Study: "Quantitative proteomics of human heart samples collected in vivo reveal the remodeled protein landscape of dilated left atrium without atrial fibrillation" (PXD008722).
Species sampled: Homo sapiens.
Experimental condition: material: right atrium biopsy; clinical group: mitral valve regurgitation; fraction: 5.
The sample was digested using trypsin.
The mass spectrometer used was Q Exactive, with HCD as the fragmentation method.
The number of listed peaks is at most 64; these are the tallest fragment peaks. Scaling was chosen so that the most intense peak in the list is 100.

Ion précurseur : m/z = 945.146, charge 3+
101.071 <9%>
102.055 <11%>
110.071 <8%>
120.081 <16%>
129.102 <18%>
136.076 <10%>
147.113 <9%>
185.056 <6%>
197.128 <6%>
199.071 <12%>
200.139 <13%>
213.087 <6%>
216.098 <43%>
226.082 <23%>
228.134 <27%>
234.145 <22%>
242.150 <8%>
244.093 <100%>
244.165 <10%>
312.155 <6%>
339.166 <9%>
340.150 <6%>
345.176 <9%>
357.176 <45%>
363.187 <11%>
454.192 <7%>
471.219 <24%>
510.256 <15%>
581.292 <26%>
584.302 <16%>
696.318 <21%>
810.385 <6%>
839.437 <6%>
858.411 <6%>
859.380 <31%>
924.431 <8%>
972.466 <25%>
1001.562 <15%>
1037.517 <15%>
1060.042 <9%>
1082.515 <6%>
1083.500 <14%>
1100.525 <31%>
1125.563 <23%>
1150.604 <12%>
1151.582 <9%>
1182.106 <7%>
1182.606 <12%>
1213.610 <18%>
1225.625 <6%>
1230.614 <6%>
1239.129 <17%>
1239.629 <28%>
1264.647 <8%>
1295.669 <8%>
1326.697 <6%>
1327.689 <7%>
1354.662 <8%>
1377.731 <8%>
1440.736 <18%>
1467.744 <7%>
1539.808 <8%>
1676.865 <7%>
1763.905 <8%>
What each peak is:
- 101.071: imm(Q)
- 102.055: imm(E)
- 110.071: imm(H)
- 120.081: imm(F)
- 129.102: y1-H2O
- 136.076: imm(Y)
- 147.113: y1
- 200.139: int IN-CO
- 216.098: a2
- 226.082: b2-H2O
- 228.134: int IN
- 234.145: y2
- 242.150: int QL
- 244.093: b2
- 339.166: b3-H2O
- 340.150: b3-NH3
- 345.176: y3-H2O
- 357.176: b3
- 363.187: y3
- 454.192: b4-NH3
- 471.219: b4
- 510.256: y4
- 581.292: y5
- 584.302: b5
- 696.318: y6
- 859.380: y7
- 972.466: y8
- 1060.042: y18++
- 1082.515: y9-H2O
- 1083.500: y9-NH3
- 1100.525: y9
- 1125.563: y19++
- 1182.106: y20++
- 1182.606: y20++ M+1
- 1213.610: y10
- 1230.614: y21-NH3++
- 1239.129: y21++
- 1239.629: y21++ M+1
- 1295.669: y22++
- 1326.697: y11
- 1440.736: y12
- 1539.808: y13
- 1676.865: y14
- 1763.905: y15
Peptide call: NEINIMNQLSHVNLIQLYDAFESK, 0.99
Mods: none | Share of listed intensity explained: 82% | Observed mass: 2832.416 Da | Stretches of unproven order: N1-E2, N7-L9